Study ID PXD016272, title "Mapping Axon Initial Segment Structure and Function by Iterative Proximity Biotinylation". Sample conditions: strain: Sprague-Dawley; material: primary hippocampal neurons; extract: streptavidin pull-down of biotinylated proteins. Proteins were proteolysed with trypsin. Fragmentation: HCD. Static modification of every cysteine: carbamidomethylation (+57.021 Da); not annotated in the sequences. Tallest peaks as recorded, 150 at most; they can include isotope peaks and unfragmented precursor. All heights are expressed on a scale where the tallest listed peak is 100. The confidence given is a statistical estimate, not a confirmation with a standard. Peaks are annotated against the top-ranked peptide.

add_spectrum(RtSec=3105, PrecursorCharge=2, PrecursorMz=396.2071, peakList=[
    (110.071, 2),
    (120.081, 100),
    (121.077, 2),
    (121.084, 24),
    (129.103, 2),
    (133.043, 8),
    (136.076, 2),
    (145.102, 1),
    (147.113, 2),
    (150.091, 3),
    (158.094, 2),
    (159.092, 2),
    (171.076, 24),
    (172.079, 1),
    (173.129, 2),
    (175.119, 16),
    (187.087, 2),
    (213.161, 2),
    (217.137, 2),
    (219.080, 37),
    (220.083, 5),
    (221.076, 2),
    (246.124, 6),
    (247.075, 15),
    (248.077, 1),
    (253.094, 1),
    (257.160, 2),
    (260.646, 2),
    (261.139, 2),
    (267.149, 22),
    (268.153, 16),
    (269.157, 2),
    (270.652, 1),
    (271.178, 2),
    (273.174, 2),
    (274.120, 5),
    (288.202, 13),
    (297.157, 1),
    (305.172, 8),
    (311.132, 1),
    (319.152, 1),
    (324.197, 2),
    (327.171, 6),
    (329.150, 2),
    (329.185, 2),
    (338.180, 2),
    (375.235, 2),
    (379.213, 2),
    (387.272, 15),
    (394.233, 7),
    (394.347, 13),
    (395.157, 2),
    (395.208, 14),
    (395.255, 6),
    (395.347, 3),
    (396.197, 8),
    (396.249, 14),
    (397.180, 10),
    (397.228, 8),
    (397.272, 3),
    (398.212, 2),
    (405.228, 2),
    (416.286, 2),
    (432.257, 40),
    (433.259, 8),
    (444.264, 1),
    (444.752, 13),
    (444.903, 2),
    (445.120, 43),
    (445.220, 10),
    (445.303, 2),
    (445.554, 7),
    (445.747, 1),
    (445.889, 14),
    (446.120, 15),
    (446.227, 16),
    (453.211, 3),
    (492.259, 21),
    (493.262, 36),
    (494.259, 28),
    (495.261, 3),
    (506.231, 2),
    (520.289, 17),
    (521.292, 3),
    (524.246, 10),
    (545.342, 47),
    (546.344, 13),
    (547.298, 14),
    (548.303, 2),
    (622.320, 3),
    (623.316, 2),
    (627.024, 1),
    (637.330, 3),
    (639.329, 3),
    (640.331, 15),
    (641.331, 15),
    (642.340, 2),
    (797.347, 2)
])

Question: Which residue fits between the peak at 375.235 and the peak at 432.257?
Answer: Gap: 57.022 | Match: glycine (G) | Residue mass: 57.021

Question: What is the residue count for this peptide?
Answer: 7 residues long.

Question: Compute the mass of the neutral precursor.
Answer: The neutral mass is 790.400 Da, from (m/z − 1.00728) × 2.

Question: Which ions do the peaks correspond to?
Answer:
  175.12 y1
  288.20 y2
  375.24 y3
  432.26 y4
  545.34 y5
  273.17 y5^2+
  247.08 b2
  158.09 y1-NH3
  271.18 y2-NH3
  219.08 a2
  220.08 a2 isotope
  248.08 b2 isotope
  433.26 y4 isotope
  546.34 y5 isotope

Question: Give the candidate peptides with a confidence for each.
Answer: DMLGSLR - firm

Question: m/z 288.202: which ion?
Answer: At m/z 288.202 the ion is y2, which denotes the last 2 residues (LR), charge 1+.

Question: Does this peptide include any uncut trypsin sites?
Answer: No missed cleavages.

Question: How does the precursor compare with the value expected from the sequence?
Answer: The calculated m/z is 396.2076, so the error is -1.4 ppm.

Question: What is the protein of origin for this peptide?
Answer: CDC42 effector protein (Rho GTPase binding) 4 (Predicted), isoform CRA_a (Cdc42ep4, A0A8I5Y758), residues 99 to 105.